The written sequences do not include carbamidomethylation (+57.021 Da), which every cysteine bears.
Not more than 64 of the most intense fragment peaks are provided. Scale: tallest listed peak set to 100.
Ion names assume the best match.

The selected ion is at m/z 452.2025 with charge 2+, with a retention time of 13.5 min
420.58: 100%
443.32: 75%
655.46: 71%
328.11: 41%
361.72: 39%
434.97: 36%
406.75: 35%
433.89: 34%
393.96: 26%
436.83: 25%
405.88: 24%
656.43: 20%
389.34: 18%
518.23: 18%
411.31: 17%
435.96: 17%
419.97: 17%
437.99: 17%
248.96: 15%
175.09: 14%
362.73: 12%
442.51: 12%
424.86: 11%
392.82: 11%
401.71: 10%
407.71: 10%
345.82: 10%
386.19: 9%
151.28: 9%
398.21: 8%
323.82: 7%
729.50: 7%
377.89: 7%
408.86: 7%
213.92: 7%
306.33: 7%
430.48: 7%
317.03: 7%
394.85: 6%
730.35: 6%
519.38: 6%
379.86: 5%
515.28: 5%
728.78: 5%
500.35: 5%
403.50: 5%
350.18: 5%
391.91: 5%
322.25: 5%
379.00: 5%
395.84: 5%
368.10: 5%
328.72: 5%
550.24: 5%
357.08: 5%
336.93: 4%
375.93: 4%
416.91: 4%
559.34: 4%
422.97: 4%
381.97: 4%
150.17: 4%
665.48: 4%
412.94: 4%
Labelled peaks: 175.09 = y1, 248.96 = b2, 328.11 = y5^2, 368.10 = b3-18, 386.19 = b3, 389.34 = y3, 401.71 = y6^2, 443.32 = precursor-18^2, 515.28 = b4, 518.23 = y4, 519.38 = y4 13C, 655.46 = y5, 656.43 = y5 13C
Ranked matches:
  TM(ox)HEVDR - 0.98
Modified residues: oxidation on M2; Monoisotopic mass: 902.3916 Da; Precursor mass error: -1.3 ppm; Share of listed intensity explained: 33%; Backbone bonds with an ion: 5 of 6; Precursor neutral mass: 902.390 Da; Peptide ends: one end was not made by the enzyme

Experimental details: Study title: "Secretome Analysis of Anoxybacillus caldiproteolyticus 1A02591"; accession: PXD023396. Species: Thermaerobacillus caldiproteolyticus. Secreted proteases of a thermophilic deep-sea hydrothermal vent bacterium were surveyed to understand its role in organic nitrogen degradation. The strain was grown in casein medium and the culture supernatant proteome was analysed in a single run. Sample conditions: strain: 1A02591; material: culture supernatant (secretome); medium: casein medium (0.3% casein, 0.2% yeast extract, artificial seawater, pH 7.5); time: 12 h growth at 55°C; extract: TCA/acetone precipitated proteins, trypsin digest; genome: JAEILW000000000. Proteolytic enzyme: trypsin. Setup: LTQ Orbitrap Elite, CID. Fragments were measured at unit resolution, so match them within 0.5 m/z.